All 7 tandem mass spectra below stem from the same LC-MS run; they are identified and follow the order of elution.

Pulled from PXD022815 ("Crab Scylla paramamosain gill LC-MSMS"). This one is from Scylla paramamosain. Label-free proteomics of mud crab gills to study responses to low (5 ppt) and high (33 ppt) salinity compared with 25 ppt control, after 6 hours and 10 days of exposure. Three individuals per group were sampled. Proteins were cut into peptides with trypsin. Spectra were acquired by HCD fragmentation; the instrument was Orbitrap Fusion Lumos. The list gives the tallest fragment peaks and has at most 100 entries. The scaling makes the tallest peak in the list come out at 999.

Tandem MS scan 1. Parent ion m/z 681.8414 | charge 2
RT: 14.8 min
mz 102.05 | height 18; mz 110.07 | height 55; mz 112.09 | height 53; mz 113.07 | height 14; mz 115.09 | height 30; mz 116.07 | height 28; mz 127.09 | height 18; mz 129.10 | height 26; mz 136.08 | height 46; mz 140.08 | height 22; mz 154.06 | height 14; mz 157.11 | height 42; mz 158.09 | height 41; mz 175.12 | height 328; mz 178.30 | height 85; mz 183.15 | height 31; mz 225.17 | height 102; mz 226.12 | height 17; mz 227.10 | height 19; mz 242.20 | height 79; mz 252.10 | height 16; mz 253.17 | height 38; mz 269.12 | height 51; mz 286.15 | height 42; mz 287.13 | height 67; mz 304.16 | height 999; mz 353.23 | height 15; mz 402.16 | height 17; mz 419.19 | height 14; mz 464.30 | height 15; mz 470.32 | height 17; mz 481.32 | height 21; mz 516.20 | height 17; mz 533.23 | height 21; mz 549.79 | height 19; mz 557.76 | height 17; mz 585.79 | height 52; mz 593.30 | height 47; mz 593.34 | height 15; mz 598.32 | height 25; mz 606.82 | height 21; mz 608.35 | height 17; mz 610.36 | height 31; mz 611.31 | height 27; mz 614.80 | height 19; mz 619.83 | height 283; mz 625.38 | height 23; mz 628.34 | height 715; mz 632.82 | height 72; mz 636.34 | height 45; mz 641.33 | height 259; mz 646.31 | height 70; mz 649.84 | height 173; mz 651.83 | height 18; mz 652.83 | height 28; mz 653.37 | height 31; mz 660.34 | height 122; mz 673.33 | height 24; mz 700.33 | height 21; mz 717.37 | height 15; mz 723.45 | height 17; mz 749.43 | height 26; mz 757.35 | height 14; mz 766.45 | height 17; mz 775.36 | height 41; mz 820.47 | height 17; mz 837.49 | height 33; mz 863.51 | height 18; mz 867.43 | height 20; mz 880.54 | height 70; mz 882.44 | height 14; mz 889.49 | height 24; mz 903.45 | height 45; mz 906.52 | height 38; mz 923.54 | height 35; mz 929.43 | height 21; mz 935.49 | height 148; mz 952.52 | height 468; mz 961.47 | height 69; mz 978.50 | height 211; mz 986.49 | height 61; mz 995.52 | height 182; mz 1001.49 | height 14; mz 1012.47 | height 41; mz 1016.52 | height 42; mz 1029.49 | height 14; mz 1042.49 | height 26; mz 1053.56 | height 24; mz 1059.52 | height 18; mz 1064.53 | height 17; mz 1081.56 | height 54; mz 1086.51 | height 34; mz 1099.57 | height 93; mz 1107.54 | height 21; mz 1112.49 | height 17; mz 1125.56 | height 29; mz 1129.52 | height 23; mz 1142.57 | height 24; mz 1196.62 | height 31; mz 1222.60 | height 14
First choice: RLM(+15.99)K(+43.01)ELNDER, probability 85%
Theoretical neutral mass: 1361.6721 Da | Mass error: -2.9 ppm | Intensity explained: 37%
Fragment assignments:
175.12  y1
304.16  y2
419.19  y3
533.23  y4
646.31  y5
775.36  y6
717.37  b5
1059.52  b8
157.11  y1-H2O
158.09  y1-NH3
286.15  y2-H2O
287.13  y2-NH3
402.16  y3-NH3
516.20  y4-NH3
757.35  y6-H2O
929.43  y7-NH3
1029.49  y8-CH4SO
1142.57  y9-CH4SO
253.17  b2-NH3
353.23  b3-CH4SO
653.37  b5-CH4SO
766.45  b6-CH4SO
995.52  b8-CH4SO
1042.49  b8-NH3
242.20  a2
649.84  precursor-CH4SO++
673.33  precursor-NH3++
102.05  E immonium
112.09  R-NH3 immonium

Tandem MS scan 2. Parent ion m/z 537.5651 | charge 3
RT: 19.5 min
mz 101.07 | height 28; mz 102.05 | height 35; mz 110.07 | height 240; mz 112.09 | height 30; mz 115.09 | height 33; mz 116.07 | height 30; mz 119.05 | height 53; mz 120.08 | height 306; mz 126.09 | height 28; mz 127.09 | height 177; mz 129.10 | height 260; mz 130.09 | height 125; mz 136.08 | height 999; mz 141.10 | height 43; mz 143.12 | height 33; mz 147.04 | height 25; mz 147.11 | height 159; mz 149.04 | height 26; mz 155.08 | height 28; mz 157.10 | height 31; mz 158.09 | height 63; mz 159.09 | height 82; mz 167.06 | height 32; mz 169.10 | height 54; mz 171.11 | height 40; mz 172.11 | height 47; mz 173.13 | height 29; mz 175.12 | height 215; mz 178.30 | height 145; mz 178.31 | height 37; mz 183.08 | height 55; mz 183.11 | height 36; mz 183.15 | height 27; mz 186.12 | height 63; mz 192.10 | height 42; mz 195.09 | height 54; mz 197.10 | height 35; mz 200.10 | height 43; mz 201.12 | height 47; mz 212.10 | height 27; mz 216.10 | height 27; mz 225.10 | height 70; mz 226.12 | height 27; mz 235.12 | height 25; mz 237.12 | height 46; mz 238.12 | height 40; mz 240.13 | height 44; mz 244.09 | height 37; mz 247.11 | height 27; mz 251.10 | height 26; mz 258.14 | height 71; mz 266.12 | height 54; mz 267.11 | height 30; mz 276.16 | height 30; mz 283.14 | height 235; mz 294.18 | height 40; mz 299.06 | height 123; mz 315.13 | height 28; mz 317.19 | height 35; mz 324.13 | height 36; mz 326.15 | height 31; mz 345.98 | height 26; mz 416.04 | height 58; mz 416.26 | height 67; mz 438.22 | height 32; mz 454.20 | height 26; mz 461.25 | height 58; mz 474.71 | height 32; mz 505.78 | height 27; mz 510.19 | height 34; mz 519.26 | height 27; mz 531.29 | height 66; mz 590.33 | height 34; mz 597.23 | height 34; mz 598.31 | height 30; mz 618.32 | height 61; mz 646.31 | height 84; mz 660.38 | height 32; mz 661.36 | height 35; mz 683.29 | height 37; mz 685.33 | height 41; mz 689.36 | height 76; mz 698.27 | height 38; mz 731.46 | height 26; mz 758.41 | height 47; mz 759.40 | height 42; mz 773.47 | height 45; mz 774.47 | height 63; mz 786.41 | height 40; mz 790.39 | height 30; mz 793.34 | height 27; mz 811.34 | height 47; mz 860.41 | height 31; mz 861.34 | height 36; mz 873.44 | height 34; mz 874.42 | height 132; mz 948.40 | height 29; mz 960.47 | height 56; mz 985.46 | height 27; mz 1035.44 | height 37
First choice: YFYTSHQEDYEK picked at isotope +1, probability 90%
Theoretical neutral mass: 1608.6733 Da | Intensity explained: 42%
Fragment assignments:
147.11  y1
276.16  y2
683.29  y5
811.34  y6
948.40  y7
474.71  y7++
1035.44  y8
129.10  y1-H2O
130.09  y1-NH3
258.14  y2-H2O
793.34  y6-H2O
283.14  a2
326.15  internal-TSH
454.20  internal-TSHQ
510.19  internal-HQED
101.07  Q immonium
102.05  E immonium
110.07  H immonium
120.08  F immonium
136.08  Y immonium

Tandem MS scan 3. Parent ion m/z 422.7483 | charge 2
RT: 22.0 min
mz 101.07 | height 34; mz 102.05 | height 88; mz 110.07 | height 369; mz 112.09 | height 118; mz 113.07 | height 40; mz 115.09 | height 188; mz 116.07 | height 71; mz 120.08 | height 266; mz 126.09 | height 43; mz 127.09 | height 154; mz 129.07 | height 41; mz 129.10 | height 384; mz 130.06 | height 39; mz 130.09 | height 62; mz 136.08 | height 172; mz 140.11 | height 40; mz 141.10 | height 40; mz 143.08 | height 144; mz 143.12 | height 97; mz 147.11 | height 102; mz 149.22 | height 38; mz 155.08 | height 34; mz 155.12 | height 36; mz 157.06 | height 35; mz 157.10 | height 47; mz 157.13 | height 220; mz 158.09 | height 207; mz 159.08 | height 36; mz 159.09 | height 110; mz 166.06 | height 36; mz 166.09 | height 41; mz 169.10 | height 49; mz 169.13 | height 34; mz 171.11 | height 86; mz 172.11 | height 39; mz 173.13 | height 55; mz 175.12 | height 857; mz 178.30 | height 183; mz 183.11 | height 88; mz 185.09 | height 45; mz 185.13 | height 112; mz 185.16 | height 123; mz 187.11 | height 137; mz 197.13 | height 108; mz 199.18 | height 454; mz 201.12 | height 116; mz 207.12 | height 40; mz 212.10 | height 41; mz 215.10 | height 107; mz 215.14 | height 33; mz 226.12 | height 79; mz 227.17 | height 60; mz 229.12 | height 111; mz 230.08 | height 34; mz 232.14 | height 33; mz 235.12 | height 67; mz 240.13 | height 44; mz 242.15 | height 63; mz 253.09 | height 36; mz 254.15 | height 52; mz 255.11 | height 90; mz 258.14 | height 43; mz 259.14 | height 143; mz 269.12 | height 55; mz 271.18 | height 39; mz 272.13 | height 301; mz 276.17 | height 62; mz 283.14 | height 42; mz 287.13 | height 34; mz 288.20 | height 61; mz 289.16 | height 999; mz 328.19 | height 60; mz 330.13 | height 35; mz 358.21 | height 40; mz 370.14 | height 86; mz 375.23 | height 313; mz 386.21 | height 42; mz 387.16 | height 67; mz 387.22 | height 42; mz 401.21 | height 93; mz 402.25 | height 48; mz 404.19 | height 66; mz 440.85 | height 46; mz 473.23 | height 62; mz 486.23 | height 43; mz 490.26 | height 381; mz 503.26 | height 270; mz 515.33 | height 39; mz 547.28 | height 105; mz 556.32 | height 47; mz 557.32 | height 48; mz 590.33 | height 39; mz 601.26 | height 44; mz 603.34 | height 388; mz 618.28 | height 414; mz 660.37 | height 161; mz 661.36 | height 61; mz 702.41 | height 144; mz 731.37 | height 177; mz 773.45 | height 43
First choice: AAVIDVTR, probability 99%
Theoretical neutral mass: 843.4814 Da | Mass error: +0.7 ppm | Intensity explained: 27% | Termini: one end was not made by the enzyme
Fragment assignments:
175.12  y1
276.17  y2
375.23  y3
490.26  y4
603.34  y5
702.41  y6
773.45  y7
143.08  b2
242.15  b3
158.09  y1-NH3
259.14  y2-NH3
358.21  y3-NH3
473.23  y4-NH3
115.09  a2
328.19  internal-VID
112.09  R-NH3 immonium

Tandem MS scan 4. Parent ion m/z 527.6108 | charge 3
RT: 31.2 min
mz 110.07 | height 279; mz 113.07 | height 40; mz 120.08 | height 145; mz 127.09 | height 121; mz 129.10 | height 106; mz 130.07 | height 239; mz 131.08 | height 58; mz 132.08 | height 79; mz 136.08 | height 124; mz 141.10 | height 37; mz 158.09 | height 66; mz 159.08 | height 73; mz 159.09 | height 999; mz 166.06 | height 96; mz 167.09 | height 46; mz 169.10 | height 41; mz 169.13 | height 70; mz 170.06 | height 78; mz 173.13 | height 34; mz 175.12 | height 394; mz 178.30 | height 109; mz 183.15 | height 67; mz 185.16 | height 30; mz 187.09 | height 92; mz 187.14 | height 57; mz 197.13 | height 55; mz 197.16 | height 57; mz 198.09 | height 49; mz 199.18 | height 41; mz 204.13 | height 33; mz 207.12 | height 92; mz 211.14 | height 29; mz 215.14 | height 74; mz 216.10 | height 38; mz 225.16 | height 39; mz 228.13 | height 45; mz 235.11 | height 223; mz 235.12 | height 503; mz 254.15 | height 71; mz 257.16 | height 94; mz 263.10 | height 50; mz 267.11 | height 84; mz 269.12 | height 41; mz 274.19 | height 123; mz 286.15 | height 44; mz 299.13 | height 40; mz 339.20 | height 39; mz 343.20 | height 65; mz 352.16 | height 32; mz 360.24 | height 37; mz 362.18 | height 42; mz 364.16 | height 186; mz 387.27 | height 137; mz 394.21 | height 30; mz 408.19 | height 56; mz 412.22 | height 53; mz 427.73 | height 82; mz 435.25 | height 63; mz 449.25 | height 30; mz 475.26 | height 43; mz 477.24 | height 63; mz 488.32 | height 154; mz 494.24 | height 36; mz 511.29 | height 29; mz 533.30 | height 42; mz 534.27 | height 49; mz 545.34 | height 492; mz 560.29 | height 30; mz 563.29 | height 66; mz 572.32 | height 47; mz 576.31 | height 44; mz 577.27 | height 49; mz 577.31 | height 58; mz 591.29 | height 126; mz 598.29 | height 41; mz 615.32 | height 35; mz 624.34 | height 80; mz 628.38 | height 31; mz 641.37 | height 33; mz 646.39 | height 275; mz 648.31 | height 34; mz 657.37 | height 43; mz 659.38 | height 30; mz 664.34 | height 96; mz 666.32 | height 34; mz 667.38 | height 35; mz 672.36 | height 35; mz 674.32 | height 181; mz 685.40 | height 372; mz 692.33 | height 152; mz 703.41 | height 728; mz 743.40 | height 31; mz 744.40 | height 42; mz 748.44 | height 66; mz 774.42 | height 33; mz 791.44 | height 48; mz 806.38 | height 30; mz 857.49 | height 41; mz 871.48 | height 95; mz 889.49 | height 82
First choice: PHELGGTWGTGTIVR, probability 99%
Theoretical neutral mass: 1579.8107 Da | Mass error: -0.1 ppm | Intensity explained: 63%
Fragment assignments:
175.12  y1
274.19  y2
387.27  y3
488.32  y4
545.34  y5
646.39  y6
703.41  y7
889.49  y8
235.12  b2
364.16  b3
477.24  b4
534.27  b5
591.29  b6
692.33  b7
158.09  y1-NH3
257.16  y2-NH3
628.38  y6-H2O
685.40  y7-H2O
343.20  y7-H2O++
871.48  y8-H2O
674.32  b7-H2O
207.12  a2
449.25  a4
563.29  a6
664.34  a7
131.08  internal-GT-CO
159.08  internal-GT
187.14  internal-TI-CO
197.13  internal-TI-H2O
198.09  internal-GGT-H2O
215.14  internal-TI
216.10  internal-GGT
228.13  internal-LGG
267.11  internal-HE
110.07  H immonium
159.09  W immonium

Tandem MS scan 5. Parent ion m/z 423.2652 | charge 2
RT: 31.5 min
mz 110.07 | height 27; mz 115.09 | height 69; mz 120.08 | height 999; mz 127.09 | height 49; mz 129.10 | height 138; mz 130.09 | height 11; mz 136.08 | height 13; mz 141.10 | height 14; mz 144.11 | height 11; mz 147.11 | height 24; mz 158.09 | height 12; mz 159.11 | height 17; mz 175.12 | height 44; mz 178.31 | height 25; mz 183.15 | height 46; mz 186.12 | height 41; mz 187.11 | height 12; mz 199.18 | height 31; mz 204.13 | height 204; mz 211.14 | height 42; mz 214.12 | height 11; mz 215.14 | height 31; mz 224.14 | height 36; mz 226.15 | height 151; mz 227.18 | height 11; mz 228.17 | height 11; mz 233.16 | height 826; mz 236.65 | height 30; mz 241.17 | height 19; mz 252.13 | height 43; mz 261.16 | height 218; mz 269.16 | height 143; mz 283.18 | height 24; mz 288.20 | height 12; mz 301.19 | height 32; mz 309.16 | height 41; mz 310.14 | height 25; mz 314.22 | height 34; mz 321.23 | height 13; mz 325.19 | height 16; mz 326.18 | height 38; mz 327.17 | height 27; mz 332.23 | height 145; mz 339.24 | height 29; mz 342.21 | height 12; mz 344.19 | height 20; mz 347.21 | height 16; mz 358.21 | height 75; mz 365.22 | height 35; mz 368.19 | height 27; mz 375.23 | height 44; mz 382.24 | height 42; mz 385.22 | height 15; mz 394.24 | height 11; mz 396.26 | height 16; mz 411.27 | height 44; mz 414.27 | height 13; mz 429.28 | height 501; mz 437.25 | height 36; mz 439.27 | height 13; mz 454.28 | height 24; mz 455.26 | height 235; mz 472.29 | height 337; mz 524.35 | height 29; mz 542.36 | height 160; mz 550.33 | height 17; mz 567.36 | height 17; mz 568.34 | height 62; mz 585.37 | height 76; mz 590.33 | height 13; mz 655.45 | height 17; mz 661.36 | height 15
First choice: FLLPK(+43.01)GK, probability 85%
Theoretical neutral mass: 844.5171 Da | Mass error: -1.4 ppm | Intensity explained: 65%
Fragment assignments:
147.11  y1
204.13  y2
375.23  y3
472.29  y4
236.65  y4++
585.37  y5
261.16  b2
129.10  y1-H2O
130.09  y1-NH3
186.12  y2-H2O
187.11  y2-NH3
358.21  y3-NH3
454.28  y4-H2O
455.26  y4-NH3
568.34  y5-NH3
233.16  a2
183.15  internal-LP-CO
199.18  internal-LL-CO
211.14  internal-LP
227.18  internal-LL
241.17  internal-PK(+43.01)-CO
269.16  internal-PK(+43.01)
326.18  internal-PK(+43.01)G
382.24  internal-LPK(+43.01)
439.27  internal-LPK(+43.01)G
120.08  F immonium

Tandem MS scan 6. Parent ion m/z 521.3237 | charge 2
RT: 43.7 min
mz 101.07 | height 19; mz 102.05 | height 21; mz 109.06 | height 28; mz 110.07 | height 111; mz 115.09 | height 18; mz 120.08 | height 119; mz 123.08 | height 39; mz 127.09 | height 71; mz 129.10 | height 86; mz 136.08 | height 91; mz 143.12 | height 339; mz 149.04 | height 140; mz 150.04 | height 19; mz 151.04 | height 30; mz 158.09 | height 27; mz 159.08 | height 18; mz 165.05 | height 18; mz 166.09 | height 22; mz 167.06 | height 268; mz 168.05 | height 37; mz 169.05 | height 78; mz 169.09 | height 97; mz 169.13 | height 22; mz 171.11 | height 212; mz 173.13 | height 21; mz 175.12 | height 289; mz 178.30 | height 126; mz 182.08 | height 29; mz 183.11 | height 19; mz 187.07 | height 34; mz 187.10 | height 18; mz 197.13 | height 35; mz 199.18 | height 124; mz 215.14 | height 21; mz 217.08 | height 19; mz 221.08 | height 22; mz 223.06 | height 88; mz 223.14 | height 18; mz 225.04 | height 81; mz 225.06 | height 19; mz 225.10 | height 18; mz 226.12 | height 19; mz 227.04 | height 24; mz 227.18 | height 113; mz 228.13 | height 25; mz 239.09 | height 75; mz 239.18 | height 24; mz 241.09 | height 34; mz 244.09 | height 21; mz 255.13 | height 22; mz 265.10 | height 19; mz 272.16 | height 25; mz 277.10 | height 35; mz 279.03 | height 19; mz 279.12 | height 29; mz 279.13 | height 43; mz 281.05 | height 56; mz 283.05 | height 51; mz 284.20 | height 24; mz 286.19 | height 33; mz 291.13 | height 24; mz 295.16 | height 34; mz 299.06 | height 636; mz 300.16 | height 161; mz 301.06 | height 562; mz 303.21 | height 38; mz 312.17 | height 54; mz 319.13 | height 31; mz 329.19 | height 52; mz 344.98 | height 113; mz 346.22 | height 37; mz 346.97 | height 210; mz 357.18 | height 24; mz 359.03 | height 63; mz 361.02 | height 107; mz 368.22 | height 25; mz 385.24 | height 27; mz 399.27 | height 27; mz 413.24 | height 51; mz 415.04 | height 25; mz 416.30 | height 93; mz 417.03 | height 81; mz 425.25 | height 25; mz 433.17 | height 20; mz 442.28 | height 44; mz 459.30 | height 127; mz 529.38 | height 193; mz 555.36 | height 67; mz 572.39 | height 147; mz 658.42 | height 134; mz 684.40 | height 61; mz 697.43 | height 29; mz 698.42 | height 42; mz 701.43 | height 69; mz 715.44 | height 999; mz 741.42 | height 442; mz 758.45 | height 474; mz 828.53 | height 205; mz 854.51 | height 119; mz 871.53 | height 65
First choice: GLIGEIIK(+43.01)R, probability 90%
Theoretical neutral mass: 1040.6342 Da | Mass error: -1.3 ppm | Intensity explained: 30%
Fragment assignments:
175.12  y1
346.22  y2
459.30  y3
572.39  y4
701.43  y5
758.45  y6
871.53  y7
171.11  b2
284.20  b3
158.09  y1-NH3
329.19  y2-NH3
442.28  y3-NH3
555.36  y4-NH3
684.40  y5-NH3
741.42  y6-NH3
854.51  y7-NH3
143.12  a2
300.16  internal-IGE
413.24  internal-LIGE
102.05  E immonium

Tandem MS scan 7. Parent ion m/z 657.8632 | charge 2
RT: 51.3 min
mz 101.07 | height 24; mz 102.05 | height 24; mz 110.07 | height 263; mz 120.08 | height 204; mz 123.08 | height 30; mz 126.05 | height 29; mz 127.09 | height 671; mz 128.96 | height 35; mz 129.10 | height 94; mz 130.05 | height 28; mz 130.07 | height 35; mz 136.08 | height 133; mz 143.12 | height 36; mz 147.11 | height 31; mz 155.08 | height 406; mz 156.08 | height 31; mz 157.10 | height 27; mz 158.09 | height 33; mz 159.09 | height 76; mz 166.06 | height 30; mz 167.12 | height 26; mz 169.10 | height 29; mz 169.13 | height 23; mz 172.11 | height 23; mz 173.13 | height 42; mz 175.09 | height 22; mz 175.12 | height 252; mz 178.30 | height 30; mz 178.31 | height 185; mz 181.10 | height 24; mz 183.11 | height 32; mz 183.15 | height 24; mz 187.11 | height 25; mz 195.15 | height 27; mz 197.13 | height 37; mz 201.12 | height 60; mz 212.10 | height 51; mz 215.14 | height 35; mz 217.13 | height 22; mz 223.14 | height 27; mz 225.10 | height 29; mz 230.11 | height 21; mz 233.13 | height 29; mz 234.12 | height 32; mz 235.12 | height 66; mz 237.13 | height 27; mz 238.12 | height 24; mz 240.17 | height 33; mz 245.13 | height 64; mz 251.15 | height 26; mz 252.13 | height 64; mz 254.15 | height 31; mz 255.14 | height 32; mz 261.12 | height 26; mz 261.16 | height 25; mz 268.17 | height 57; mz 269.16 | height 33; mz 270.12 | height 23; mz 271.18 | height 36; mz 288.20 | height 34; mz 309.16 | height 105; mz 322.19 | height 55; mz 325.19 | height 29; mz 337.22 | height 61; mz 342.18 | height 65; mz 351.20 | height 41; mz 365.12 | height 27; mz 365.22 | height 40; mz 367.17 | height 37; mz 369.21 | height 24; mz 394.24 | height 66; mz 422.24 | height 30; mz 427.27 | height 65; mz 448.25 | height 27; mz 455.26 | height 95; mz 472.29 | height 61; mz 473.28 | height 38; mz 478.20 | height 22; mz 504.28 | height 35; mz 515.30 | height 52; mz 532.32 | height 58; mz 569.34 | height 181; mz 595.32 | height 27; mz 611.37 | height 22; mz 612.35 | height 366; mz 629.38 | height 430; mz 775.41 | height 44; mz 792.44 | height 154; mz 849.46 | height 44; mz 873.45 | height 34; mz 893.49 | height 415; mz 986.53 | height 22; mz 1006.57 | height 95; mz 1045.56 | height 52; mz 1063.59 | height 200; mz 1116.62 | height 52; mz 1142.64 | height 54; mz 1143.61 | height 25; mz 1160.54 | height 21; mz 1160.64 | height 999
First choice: GPPGITYPPFIR, probability 99%
Theoretical neutral mass: 1313.7132 Da | Mass error: -1.0 ppm | Intensity explained: 67% | Termini: one end was not made by the enzyme
Fragment assignments:
175.12  y1
288.20  y2
532.32  y4
629.38  y5
792.44  y6
893.49  y7
1006.57  y8
1063.59  y9
1160.64  y10
155.08  b2
252.13  b3
309.16  b4
422.24  b5
158.09  y1-NH3
271.18  y2-NH3
515.30  y4-NH3
612.35  y5-NH3
775.41  y6-NH3
1142.64  y10-H2O
1143.61  y10-NH3
234.12  b3-H2O
127.09  a2
394.24  a5
197.13  internal-IT-H2O
215.14  internal-IT
217.13  internal-PF-CO
233.13  internal-YP-CO
245.13  internal-PF
261.12  internal-YP
261.16  internal-FI
268.17  internal-PGI
342.18  internal-PPF
365.22  internal-PPGI
369.21  internal-PGIT
455.26  internal-PPFI
120.08  F immonium
136.08  Y immonium